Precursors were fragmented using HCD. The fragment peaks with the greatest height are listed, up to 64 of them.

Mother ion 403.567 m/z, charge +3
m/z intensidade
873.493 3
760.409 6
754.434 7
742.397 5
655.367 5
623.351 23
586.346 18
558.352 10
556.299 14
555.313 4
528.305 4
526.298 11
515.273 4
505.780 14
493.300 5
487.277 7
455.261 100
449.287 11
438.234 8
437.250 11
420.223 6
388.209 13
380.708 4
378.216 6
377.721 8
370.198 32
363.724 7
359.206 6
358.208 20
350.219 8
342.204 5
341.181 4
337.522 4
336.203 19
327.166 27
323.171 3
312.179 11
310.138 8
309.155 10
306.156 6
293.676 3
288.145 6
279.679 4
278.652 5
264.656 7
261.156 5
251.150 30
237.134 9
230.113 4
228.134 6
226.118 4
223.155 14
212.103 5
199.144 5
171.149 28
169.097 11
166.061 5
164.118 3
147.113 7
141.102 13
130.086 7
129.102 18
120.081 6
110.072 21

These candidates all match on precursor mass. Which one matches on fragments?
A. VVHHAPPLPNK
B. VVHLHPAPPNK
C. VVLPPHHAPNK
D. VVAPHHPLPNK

Candidate B, VVHLHPAPPNK. Matched b and y ions stand at 10 for A, 22 for B, 6 for C and 6 for D.

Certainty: very strong
Fragment annotation: y1+ 147.11, y2+ 261.16, y3+ 358.21, y4+ 455.26, y4++ 228.13, y5+ 526.30, y6+ 623.35, y6++ 312.18, y7+ 760.41, y7++ 380.71, y8+ 873.49, y8++ 437.25, y9++ 505.78, y9+++ 337.52, y10++ 555.31, b2+ 199.14, b3+ 336.20, b4+ 449.29, b5+ 586.35, b5++ 293.68, b6++ 342.20, b7+ 754.43, b7++ 377.72, y1-H2O+ 129.10, y1-NH3+ 130.09, y3-NH3+ 341.18, y4-NH3+ 438.23, a2+ 171.15, a5+ 558.35, int(PA-CO) 141.10, int(PA) 169.10, int(PN) 212.10, int(HL-CO) 223.16, int(VH) 237.13, int(HL) 251.15, int(HPA) 306.16, int(PPN) 309.16, int(VHL) 350.22, int(HLH) 388.21, int(VHLH) 487.28, H immonium 110.07